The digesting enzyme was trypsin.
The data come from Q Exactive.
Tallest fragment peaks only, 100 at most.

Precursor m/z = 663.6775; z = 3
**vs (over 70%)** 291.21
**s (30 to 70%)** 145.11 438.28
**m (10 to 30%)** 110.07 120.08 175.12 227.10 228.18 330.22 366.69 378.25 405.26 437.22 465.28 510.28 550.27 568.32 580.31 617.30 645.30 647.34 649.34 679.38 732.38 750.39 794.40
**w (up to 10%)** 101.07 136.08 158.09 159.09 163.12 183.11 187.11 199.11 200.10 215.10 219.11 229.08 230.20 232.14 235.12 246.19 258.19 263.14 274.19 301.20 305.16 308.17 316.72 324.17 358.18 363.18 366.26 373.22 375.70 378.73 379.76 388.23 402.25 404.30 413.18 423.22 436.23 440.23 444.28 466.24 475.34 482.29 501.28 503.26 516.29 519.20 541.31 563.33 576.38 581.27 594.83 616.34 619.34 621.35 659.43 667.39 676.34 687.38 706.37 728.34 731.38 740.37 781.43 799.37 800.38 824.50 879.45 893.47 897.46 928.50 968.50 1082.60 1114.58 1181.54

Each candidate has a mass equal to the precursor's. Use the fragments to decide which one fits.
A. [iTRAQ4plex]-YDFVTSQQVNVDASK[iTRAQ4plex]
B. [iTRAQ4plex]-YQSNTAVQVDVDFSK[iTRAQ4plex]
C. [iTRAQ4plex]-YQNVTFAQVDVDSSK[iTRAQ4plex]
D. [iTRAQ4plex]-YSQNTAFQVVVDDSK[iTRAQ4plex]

Option C. Matched b and y ion counts: 3 for A, 4 for B, 14 for C and 3 for D.

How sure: 0.99
Fragment assignments: 101.07 (Imm-Q) | 120.08 (Imm-F) | 136.08 (Imm-Y) | 145.11 (cleaved tag) | 274.19 (y1-NH3) | 291.21 (y1) | 308.17 (b1) | 378.25 (y2) | 436.23 (b2) | 465.28 (y3) | 550.27 (b3) | 580.31 (y4) | 621.35 (a4) | 649.34 (b4) | 679.38 (y5) | 732.38 (b5-H2O) | 750.39 (b5) | 794.40 (y6) | 879.45 (b6-H2O) | 893.47 (y7) | 897.46 (b6) | 968.50 (b7)